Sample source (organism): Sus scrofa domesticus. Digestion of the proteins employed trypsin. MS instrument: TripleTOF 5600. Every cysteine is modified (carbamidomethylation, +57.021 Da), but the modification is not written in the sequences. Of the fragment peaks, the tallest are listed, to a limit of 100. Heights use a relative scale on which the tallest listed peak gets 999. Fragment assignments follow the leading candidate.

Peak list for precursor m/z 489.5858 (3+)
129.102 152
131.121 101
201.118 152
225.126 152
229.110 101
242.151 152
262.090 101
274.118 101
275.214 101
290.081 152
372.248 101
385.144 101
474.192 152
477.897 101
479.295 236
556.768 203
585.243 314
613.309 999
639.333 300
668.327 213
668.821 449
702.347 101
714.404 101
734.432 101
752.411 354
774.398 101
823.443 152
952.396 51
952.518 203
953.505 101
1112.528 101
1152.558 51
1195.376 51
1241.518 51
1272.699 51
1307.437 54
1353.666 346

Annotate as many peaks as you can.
{"129.102": "y1-18", "225.126": "b2-17", "242.151": "b2", "290.081": "internal CE", "479.295": "y4", "556.768": "y9^2", "613.309": "y10^2", "639.333": "y5", "668.327": "y11-18^2", "668.821": "y11-17^2", "752.411": "y6", "823.443": "y7", "1112.528": "y9", "1353.666": "y11"}

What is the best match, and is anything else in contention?
* IQLCEALCGFKK, 99%